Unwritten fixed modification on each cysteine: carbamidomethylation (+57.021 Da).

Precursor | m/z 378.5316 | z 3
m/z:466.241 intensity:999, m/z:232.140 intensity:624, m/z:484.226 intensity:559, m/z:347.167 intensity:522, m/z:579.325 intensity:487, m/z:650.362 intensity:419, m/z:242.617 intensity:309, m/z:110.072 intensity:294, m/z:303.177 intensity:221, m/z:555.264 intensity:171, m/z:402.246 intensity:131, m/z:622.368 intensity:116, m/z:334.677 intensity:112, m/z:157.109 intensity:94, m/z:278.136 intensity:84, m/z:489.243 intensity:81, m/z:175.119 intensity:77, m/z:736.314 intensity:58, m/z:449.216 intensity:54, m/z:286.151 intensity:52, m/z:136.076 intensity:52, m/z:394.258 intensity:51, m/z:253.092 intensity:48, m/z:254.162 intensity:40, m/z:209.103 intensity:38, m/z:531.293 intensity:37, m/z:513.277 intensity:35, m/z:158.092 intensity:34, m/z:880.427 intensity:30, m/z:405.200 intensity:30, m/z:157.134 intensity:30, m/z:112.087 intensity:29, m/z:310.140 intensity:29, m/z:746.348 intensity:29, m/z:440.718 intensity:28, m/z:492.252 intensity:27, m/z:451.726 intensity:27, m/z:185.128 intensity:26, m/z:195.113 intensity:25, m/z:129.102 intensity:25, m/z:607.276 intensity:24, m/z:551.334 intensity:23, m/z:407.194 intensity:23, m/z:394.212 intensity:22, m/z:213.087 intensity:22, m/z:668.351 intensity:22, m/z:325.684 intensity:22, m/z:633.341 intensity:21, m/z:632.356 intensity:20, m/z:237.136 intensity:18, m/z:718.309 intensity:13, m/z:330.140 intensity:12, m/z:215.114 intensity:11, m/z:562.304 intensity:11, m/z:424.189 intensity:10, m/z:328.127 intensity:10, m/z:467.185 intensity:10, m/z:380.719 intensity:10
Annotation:
mz,ion
175.119,y1 +R
232.140,y2 +G
347.167,y3 +D
484.226,y4 +H
242.617,y4++
555.264,y5 +A
278.136,y5++
668.351,y6 +L
334.677,y6++
880.427,y8 +PD
440.718,y8++
489.243,y9++ +P
254.162,b2 +RP
466.241,b4 +PD
579.325,b5 +L
650.362,b6 +A
325.684,b6++
394.212,b7++ +H
451.726,b8++ +D
157.109,y1-H2O
158.092,y1-NH3
215.114,y2-NH3
330.140,y3-NH3
237.136,b2-NH3
449.216,b4-NH3
562.304,b5-NH3
632.356,b6-H2O
633.341,b6-NH3
551.334,a5
622.368,a6
157.134,int. LA-CO
185.128,int. LA
195.113,int. PP
209.103,int. AH
213.087,int. PD
253.092,int. HD
310.140,int. PPD
110.072,imm. H
112.087,imm. R-NH3
Peptide: RPPDLAHDGR, 99%
Mods: none
Chemical formula: C47H76N18O15
Calculated mass: 1132.5738 Da
Precursor mass error: -0.7 ppm
Bond coverage: 8 of 9
Taxon: Homo sapiens
Measured neutral mass: 1132.573 Da

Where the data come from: The sample derives from Homo sapiens. The spectra were recorded with HCD fragmentation.